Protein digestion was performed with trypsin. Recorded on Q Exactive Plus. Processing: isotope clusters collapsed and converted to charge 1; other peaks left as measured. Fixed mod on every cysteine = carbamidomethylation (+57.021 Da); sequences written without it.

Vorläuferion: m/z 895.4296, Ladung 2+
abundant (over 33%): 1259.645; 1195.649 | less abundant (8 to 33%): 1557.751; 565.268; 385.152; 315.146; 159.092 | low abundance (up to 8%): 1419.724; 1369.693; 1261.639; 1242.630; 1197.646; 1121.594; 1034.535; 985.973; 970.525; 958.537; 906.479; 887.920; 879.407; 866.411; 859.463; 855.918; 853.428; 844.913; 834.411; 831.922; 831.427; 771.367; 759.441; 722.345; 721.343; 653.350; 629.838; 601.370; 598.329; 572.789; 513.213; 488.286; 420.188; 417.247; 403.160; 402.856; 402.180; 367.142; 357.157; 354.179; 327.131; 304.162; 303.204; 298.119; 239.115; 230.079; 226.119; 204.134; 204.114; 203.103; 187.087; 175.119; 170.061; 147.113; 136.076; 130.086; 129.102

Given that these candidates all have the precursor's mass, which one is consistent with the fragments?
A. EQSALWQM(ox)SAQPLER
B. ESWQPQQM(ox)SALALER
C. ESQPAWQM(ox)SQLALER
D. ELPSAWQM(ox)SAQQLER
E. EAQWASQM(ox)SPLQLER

(B)
Matching b and y ions: 4 for A, 10 for B, 6 for C, 4 for D and 3 for E.

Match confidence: confident, 99%
Annotated peaks: 1259.645 -> y11+; 1195.649 -> y11-CH4SO+; 159.092 -> imm(W); 385.152 -> b3-H2O+; 315.146 -> internal WQ; 1369.693 -> y12-H2O+; 759.441 -> y7+; 402.180 -> internal SWQ; 175.119 -> y1+; 488.286 -> y4+; 1034.535 -> y9+; 970.525 -> y9-CH4SO+; 304.162 -> y2+; 226.119 -> internal QP; 354.179 -> internal QPQ; 417.247 -> y3+; 1242.630 -> y11-NH3+; 403.160 -> b3+; 906.479 -> y8+; 513.213 -> b4-H2O+; 601.370 -> y5+; 572.789 -> y10-H2O++